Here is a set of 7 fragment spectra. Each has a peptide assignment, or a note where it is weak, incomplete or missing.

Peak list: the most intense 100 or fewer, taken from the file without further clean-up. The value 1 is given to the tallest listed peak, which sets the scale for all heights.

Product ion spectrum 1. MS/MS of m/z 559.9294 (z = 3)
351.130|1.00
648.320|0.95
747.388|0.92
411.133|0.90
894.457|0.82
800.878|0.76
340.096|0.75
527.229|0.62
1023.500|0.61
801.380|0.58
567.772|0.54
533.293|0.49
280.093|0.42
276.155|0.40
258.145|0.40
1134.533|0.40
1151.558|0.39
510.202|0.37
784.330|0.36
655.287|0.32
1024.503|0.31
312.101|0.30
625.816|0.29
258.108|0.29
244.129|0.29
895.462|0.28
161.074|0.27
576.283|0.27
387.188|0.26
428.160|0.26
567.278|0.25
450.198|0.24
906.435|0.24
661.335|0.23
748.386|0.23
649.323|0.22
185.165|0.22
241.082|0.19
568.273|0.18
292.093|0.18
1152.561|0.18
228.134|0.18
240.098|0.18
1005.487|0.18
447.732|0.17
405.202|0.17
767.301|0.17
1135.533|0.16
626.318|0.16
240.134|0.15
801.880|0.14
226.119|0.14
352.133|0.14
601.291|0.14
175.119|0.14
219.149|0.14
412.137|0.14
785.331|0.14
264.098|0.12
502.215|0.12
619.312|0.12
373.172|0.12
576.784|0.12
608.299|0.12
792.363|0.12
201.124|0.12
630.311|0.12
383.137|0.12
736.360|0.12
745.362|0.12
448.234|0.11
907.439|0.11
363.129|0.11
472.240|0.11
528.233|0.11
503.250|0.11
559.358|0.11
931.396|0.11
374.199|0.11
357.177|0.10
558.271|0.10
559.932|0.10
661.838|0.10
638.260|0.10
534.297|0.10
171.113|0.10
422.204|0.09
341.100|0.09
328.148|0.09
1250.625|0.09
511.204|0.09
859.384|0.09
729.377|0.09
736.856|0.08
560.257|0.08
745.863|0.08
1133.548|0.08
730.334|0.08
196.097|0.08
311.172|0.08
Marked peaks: 276.155 is y2, 405.202 is y3, 533.293 is y4, 648.320 is y5, 747.388 is y6, 374.199 is y6^2, 894.457 is y7, 447.732 is y7^2, 1023.500 is y8, 1151.558 is y9, 576.283 is y9^2, 1250.625 is y10, 625.816 is y10^2, 661.335 is y11^2, 745.362 is y13^2, 428.160 is b5, 527.229 is b6, 655.287 is b7, 784.330 is b8, 931.396 is b9, 258.145 is y2-18, 387.188 is y3-18, 630.311 is y5-18, 729.377 is y6-18, 1005.487 is y8-18, 503.250 is y8-18^2, 1133.548 is y9-18, 1134.533 is y9-17, 567.278 is y9-18^2, 567.772 is y9-17^2, 736.360 is y13-18^2, 638.260 is b7-17, 767.301 is b8-17, 161.074 is a2, 559.932 is precursor^3, 171.113 is AV internal, 228.134 is VQ internal, 240.098 is GE[-18.0106]A internal, 244.129 is DK internal, 258.108 is QE internal, 357.177 is VQE internal, 373.172 is DKE internal, 472.240 is VDKE internal, 502.215 is DKEE internal, 448.234 is y7^2 isotope, 528.233 is b6 isotope, 534.297 is y4 isotope, 568.273 is y9-17^2 isotope, 576.784 is y9^2 isotope, 626.318 is y10^2 isotope, 649.323 is y5 isotope, 661.838 is y11^2 isotope, 736.856 is y13-18^2 isotope, 745.863 is y13^2 isotope, 748.386 is y6 isotope, 785.331 is b8 isotope, 895.462 is y7 isotope, 1024.503 is y8 isotope, 1135.533 is y9-17 isotope, 1152.561 is y9 isotope
Plausible peptides:
* GMGE[-18.0106]AVQEFVDKEEK (0.85)

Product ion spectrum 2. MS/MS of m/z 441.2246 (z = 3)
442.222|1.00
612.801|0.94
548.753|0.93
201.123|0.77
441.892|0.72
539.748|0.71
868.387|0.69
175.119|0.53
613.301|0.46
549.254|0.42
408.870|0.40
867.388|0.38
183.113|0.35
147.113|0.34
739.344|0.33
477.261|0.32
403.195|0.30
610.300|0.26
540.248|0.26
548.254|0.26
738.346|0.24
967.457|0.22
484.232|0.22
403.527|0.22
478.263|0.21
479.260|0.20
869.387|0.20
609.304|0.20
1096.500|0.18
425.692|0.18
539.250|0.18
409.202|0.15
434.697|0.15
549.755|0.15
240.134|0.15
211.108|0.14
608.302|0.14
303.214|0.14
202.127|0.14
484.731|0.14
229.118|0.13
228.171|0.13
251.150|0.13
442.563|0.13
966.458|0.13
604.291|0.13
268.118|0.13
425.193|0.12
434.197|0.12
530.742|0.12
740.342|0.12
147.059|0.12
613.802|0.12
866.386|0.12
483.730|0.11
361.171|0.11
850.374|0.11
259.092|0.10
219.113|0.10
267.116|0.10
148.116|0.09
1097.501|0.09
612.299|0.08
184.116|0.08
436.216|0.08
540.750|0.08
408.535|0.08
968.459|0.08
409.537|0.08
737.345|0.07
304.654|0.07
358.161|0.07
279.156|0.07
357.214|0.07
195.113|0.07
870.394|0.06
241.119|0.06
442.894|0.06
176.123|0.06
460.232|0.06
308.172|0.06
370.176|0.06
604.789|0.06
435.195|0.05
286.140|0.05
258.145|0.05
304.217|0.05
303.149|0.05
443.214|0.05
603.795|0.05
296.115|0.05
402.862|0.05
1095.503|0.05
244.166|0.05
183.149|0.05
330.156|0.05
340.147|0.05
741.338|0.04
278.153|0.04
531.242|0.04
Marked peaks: 175.119 is y1, 303.214 is y2, 477.261 is y3, 608.302 is y4, 304.654 is y4^2, 737.345 is y5, 866.386 is y6, 228.171 is b2, 357.214 is b3, 460.232 is y3-17, 176.123 is y1 isotope, 304.217 is y2 isotope, 478.263 is y3 isotope
Plausible peptides:
* VKEVEEMC[+71.0371]KR (0.40)

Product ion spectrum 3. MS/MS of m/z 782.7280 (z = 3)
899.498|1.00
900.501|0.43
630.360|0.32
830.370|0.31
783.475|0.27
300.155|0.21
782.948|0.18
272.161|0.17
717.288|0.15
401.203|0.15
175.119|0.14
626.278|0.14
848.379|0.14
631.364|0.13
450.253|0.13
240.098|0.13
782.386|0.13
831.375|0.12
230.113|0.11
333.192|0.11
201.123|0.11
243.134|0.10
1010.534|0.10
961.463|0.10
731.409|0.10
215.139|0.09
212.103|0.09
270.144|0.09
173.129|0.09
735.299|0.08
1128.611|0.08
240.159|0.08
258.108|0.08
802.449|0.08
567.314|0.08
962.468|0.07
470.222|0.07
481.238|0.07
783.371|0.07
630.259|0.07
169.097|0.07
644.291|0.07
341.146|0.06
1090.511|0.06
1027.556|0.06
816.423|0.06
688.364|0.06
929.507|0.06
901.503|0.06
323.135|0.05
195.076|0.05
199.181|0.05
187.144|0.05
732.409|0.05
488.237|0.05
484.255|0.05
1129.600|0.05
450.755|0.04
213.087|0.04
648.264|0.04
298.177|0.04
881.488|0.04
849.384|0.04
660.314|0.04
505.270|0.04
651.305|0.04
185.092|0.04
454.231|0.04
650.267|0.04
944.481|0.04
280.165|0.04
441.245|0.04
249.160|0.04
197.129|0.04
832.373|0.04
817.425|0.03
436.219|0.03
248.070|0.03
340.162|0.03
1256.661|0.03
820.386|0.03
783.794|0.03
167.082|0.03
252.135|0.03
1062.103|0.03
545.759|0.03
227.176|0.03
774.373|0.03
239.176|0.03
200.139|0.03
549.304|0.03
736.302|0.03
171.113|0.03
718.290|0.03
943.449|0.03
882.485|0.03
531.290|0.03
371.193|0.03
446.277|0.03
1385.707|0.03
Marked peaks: 333.192 is y2, 446.277 is y3, 630.360 is y5, 731.409 is y6, 802.449 is y7, 899.498 is y8, 450.253 is y8^2, 1027.556 is y9, 1128.611 is y10, 1256.661 is y11, 1385.707 is y12, 171.113 is b1, 300.155 is b2, 401.203 is b3, 488.237 is b4, 648.264 is b5, 735.299 is b6, 848.379 is b7, 961.463 is b8, 1090.511 is b9, 881.488 is y8-18, 441.245 is y8-18^2, 1010.534 is y9-17, 470.222 is b4-18, 630.259 is b5-18, 717.288 is b6-18, 830.370 is b7-18, 943.449 is b8-18, 272.161 is a2, 820.386 is a7, 167.082 is PS-18 internal, 169.097 is PA internal, 173.129 is SL-28 internal, 185.092 is PS internal, 199.181 is LL-28 internal, 201.123 is SL internal, 212.103 is QT-18 internal, 215.139 is LE-28 internal, 227.176 is LL internal, 230.113 is QT internal, 240.098 is EQ-18 internal, 243.134 is LE internal, 248.070 is SC[+57.0215] internal, 252.135 is PAT-18 internal, 258.108 is EQ internal, 270.144 is PAT internal, 280.165 is PSL-18 internal, 298.177 is PSL internal, 371.193 is LEQ internal, 454.231 is PATPS internal, 484.255 is PSLW internal, 567.314 is PATPSL internal, 450.755 is y8^2 isotope, 631.364 is y5 isotope, 718.290 is b6-18 isotope, 732.409 is y6 isotope, 736.302 is b6 isotope, 831.375 is b7-18 isotope, 832.373 is b7-18 2nd isotope, 849.384 is b7 isotope, 882.485 is y8-18 isotope, 900.501 is y8 isotope, 901.503 is y8 2nd isotope, 962.468 is b8 isotope
Plausible peptides:
* [+57.0215]-IETSC[+57.0215]SLLEQTQPATPSLWK (0.75)
* IE[+57.0215]TSC[+57.0215]SLLEQTQPATPSLWK (0.10)

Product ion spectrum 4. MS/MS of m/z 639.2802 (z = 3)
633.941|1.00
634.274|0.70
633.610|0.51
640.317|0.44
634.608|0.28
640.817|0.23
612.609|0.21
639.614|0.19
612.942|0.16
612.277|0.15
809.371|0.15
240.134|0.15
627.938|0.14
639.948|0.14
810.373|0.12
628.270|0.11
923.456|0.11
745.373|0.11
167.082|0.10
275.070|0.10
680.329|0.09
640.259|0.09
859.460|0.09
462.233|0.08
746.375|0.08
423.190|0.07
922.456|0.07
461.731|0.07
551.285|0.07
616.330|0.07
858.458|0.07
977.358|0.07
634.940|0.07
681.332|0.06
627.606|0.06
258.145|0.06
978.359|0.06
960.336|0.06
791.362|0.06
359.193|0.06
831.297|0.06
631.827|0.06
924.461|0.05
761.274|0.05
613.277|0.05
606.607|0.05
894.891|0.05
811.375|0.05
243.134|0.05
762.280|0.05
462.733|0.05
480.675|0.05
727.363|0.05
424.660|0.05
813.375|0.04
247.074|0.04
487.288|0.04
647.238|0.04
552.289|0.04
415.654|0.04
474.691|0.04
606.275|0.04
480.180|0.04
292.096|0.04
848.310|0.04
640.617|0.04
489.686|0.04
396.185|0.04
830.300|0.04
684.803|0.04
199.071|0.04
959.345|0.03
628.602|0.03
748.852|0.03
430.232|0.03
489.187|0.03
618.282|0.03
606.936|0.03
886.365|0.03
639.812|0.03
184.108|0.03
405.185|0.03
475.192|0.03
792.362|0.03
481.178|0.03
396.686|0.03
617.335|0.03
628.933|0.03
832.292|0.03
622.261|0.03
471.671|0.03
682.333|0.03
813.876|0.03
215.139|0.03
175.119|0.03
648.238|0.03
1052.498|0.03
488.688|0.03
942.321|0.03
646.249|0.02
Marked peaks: 423.190 is y3, 551.285 is y4, 680.329 is y5, 809.371 is y6, 405.185 is y6^2, 922.456 is y7, 461.731 is y7^2, 292.096 is b2, 258.145 is y2-18, 359.193 is y3-64, 487.288 is y4-64, 616.330 is y5-64, 745.373 is y6-64, 791.362 is y6-18, 396.185 is y6-18^2, 858.458 is y7-64, 618.282 is y10-17^2, 275.070 is b2-17, 646.249 is b5-18, 647.238 is b5-17, 761.274 is b6-17, 848.310 is b7-17, 424.660 is b7-17^2, 977.358 is b8-17, 488.688 is b8-18^2, 633.610 is precursor-17^3, 396.686 is y6-18^2 isotope, 462.233 is y7^2 isotope, 462.733 is y7^2 2nd isotope, 552.289 is y4 isotope, 617.335 is y5-64 isotope, 633.941 is precursor-17^3 isotope, 634.274 is precursor-17^3 2nd isotope, 634.608 is precursor-17^3 3rd isotope, 648.238 is b5-17 isotope, 681.332 is y5 isotope, 682.333 is y5 2nd isotope, 746.375 is y6-64 isotope, 762.280 is b6-17 isotope, 792.362 is y6-18 isotope, 810.373 is y6 isotope, 811.375 is y6 2nd isotope, 978.359 is b8-17 isotope
Plausible peptides:
* QM[+31.9898]EKDNSELEEKM[+15.9949]EK (0.90)

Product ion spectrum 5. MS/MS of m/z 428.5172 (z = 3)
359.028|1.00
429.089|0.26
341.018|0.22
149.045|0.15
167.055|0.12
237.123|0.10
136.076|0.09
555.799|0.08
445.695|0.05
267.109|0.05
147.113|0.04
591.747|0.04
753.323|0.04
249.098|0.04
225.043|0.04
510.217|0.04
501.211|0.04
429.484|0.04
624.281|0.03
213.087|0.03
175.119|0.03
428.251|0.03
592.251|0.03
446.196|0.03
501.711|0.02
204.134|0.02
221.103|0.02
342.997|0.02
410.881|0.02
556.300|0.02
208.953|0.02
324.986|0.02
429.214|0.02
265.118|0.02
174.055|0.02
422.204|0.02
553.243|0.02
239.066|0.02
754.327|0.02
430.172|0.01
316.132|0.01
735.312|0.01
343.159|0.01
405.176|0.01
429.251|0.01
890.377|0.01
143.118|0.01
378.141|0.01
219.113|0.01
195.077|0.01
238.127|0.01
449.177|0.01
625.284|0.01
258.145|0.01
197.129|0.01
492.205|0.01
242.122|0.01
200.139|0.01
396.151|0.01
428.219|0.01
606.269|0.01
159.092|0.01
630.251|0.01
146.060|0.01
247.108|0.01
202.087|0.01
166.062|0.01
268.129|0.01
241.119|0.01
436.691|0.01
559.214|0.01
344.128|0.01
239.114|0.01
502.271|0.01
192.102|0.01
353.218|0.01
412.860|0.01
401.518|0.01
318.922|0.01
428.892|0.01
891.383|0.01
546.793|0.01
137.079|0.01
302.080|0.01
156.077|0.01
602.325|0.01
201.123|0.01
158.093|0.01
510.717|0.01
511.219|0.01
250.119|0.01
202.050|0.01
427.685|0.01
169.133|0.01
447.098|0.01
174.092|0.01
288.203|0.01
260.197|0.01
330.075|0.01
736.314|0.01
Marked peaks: 147.113 is y1, 204.134 is y2, 422.204 is y3, 553.243 is y4, 624.281 is y5, 753.323 is y6, 890.377 is y7, 445.695 is y7^2, 510.217 is y8^2, 591.747 is y9^2, 265.118 is b2, 405.176 is y3-17, 735.312 is y6-18, 436.691 is y7-18^2, 501.211 is y8-18^2, 247.108 is b2-18, 237.123 is a2, 378.141 is EHE-18 internal, 396.151 is EHE internal, 430.172 is YEH internal, 559.214 is YEHE internal, 136.076 is imm Y, 159.092 is imm W, 137.079 is imm Y isotope, 238.127 is a2 isotope, 446.196 is y7^2 isotope, 501.711 is y8-18^2 isotope, 510.717 is y8^2 isotope, 511.219 is y8^2 2nd isotope, 592.251 is y9^2 isotope, 625.284 is y5 isotope, 736.314 is y6-18 isotope, 754.327 is y6 isotope, 891.383 is y7 isotope
Plausible peptides:
* TYEHEAMW[+31.9898]GK (0.90)

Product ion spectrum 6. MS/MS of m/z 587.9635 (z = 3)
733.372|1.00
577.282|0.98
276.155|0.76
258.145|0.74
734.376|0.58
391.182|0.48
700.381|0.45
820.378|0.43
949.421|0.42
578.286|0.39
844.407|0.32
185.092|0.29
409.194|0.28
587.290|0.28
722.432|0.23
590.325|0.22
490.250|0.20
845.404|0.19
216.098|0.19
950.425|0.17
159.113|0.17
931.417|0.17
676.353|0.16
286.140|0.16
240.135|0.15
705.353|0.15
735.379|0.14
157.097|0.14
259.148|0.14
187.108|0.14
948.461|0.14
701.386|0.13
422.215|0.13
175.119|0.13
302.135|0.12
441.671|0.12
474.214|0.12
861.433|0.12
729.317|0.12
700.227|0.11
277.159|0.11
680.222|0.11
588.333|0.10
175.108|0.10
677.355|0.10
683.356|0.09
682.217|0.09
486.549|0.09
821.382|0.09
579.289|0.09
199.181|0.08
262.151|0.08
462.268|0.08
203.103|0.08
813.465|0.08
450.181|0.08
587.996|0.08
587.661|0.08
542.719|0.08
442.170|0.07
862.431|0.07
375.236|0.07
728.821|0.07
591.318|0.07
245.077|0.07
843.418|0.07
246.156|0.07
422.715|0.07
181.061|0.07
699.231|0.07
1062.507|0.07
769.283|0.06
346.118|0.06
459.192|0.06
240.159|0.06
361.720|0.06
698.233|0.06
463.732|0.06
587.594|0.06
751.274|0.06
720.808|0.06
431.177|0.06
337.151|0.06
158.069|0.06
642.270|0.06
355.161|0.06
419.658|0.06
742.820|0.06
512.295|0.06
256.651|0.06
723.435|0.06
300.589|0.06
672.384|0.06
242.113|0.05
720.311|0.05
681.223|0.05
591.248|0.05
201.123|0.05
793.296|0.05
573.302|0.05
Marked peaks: 175.119 is y1, 262.151 is y2, 375.236 is y3, 462.268 is y4, 590.325 is y5, 705.353 is y6, 820.378 is y7, 949.421 is y8, 1062.507 is y9, 474.214 is b4, 700.381 is b6, 813.465 is b7, 573.302 is y5-17, 931.417 is y8-18, 683.356 is b6-17, 672.384 is a6, 701.386 is b6 isotope, 821.382 is y7 isotope, 950.425 is y8 isotope
Plausible peptides:
* KNC[+57.0215]AILIEN[+0.9840]DQSISR (0.99)

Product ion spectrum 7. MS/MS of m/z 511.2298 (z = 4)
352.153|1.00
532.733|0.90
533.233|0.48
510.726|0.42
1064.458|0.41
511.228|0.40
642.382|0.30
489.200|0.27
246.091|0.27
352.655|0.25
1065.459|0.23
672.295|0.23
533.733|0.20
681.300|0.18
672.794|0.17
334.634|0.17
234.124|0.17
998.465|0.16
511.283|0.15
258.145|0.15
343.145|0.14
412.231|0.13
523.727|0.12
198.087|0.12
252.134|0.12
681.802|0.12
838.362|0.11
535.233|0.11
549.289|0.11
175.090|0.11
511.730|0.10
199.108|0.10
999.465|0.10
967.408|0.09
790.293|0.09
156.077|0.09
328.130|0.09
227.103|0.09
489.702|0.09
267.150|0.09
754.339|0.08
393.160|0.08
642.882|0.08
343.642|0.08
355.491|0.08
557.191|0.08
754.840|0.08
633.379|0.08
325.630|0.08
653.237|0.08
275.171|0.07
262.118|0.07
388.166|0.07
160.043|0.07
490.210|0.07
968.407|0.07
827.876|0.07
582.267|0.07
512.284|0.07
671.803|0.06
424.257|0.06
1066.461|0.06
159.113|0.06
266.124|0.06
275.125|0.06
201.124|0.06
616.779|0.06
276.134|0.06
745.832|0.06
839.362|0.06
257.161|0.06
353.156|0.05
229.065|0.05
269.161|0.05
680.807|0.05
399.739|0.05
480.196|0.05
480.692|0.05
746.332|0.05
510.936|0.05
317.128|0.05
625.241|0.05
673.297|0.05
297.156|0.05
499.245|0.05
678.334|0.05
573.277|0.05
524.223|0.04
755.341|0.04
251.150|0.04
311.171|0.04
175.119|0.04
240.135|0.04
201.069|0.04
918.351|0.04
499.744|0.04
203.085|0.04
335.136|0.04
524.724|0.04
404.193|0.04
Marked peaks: 275.171 is y2, 412.231 is y3, 549.289 is y4, 678.334 is y5, 838.362 is y6, 967.408 is y7, 1064.458 is y8, 532.733 is y8^2, 355.491 is y8^3, 582.267 is y9^2, 616.779 is y10^2, 680.807 is y11^2, 754.339 is y12^2, 827.876 is y13^2, 388.166 is b4, 535.233 is b5, 257.161 is y2-18, 258.145 is y2-17, 523.727 is y8-18^2, 671.803 is y11-18^2, 672.295 is y11-17^2, 745.832 is y12-17^2, 511.228 is precursor^4, 297.156 is QS[-18.0106]V internal, 317.128 is AMN internal, 393.160 is MNF internal, 653.237 is PEC[+57.0215]EH internal, 790.293 is PEC[+57.0215]EHH internal, 533.233 is y8^2 isotope, 533.733 is y8^2 2nd isotope, 672.794 is y11-17^2 isotope, 673.297 is y11-17^2 2nd isotope, 746.332 is y12-17^2 isotope, 754.840 is y12^2 isotope, 755.341 is y12^2 2nd isotope, 839.362 is y6 isotope, 968.407 is y7 isotope, 1065.459 is y8 isotope, 1066.461 is y8 2nd isotope
Plausible peptides:
* AAMNFFQS[-18.0106]VPEC[+57.0215]EHHQK (0.90)

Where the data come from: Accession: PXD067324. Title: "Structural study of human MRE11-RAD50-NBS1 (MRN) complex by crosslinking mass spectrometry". The origin of the sample is Homo sapiens. Enzymatic digestion was performed using trypsin. Measurements were performed with Orbitrap Exploris 480 as the instrument. Fragment m/z values are singly charged equivalents where a charge could be assigned, and as recorded otherwise.